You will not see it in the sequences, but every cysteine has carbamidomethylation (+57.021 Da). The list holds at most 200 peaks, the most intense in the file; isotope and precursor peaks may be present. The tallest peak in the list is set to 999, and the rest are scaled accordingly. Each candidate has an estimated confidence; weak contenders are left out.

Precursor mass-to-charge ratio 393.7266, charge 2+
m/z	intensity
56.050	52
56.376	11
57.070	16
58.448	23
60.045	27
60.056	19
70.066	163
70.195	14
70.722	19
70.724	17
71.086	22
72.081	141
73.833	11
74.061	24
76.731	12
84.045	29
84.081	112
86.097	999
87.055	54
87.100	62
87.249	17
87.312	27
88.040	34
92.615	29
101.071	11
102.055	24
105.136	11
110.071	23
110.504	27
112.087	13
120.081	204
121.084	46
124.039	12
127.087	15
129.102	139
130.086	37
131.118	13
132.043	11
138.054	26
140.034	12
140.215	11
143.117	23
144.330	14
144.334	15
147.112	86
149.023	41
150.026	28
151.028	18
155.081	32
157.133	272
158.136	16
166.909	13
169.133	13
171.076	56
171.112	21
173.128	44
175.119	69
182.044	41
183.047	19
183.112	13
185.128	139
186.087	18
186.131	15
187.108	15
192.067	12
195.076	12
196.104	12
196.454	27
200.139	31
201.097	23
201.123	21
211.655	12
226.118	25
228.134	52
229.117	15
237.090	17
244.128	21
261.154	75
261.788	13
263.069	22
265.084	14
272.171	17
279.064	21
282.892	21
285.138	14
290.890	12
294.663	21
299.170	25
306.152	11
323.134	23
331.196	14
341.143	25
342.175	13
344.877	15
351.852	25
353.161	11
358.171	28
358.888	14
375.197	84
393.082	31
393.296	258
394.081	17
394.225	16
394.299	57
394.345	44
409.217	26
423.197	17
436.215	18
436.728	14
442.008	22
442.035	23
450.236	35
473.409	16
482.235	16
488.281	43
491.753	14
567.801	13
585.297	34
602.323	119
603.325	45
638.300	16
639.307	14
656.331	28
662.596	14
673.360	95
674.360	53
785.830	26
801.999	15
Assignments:
m/z 147.112: y1 +K
m/z 261.154: y2 +N
m/z 375.197: y3 +N
m/z 488.281: y4 +L
m/z 602.323: y5 +N
m/z 673.360: y6 +A
m/z 185.128: b2 +LA
m/z 299.170: b3 +N
m/z 129.102: y1-H2O
m/z 130.086: y1-NH3
m/z 244.128: y2-NH3
m/z 358.171: y3-NH3
m/z 585.297: y5-NH3
m/z 656.331: y6-NH3
m/z 157.133: a2
m/z 186.087: AN internal
m/z 200.139: NL-CO internal
m/z 228.134: NL internal
m/z 342.175: NLN internal
m/z 84.081: immonium K-NH3
m/z 86.097: immonium L/I
m/z 87.055: immonium N
m/z 87.100: immonium L/I iso1
m/z 158.136: a2 iso1
m/z 186.131: b2 iso1
m/z 603.325: y5 iso1
m/z 674.360: y6 iso1
Top candidate: LANLNNK
Confidence: secure
Next best: none close
Chemical formula: C33H59N11O11
Mass error: -1.1 ppm
Intensity explained: 49%
Backbone bonds with an ion: 6 of 6
Taxon: Sparus aurata
Measured neutral mass: 785.439 Da
Stretches of unproven order: none

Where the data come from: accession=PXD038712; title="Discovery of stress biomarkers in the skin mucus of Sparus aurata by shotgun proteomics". Sample source (organism): Sparus aurata. Sample conditions: material: skin mucus; treatment: hypoxia. Digestion of the proteins employed trypsin. Mass spectrometer: Q Exactive.